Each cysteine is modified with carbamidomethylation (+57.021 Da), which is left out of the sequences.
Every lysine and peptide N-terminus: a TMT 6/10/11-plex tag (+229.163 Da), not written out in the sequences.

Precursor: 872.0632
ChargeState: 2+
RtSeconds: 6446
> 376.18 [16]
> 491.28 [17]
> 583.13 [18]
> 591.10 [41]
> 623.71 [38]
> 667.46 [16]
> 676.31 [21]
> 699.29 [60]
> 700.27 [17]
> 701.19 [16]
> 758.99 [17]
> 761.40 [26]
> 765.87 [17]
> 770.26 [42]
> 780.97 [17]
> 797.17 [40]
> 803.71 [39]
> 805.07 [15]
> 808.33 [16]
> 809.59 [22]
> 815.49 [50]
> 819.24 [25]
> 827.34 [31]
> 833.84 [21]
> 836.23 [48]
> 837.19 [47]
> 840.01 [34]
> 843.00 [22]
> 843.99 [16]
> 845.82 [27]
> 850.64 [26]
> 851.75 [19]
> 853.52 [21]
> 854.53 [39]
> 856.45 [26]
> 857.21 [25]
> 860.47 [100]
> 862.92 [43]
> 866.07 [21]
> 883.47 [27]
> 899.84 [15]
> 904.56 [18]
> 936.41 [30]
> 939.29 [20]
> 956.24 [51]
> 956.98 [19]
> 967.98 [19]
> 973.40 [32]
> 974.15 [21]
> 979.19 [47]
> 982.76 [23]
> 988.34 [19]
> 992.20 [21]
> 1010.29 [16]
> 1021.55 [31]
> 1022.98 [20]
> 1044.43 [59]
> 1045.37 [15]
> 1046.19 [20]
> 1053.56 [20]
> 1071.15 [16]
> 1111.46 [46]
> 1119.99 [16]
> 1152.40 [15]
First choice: VFDVAVLAPLLK, secure, 99%
Modifications: only the fixed ones | Chemical formula: C79[13C]8H145N15[15N]2O19 | Share of listed intensity explained: 28% | Bond coverage: 7 of 11 | Source protein: Carbohydrate sulfotransferase 2 (Chst2, Q80WV3) | Observed mass: 1742.112 Da | Order not fixed by the main ion series: V1-D3, P9-L11
Interpreted peaks:
mz,ion
376.18,y1 +K
699.29,y4 +PLL
770.26,y5 +A
883.47,y6 +L
1053.56,y8 +AV
591.10,b3 +VFD
761.40,b5 +VA
860.47,b6 +V
973.40,b7 +L
1044.43,b8 +A
862.92,p-H2O 2+
700.27,y4 isotope
1045.37,b8 isotope

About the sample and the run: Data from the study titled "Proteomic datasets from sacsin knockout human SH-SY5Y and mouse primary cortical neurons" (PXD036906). The biological source of the sample is Mus musculus. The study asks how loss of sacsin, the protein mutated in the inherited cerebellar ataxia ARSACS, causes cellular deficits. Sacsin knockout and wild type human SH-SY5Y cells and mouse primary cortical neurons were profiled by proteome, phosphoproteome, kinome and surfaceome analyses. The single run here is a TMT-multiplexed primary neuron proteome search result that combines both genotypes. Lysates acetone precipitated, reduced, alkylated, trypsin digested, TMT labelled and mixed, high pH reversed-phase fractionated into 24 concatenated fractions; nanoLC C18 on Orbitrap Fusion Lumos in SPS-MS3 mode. The digestion used trypsin. Fragmentation was done with CID. MS2 resolution: low (0.5 m/z tolerance).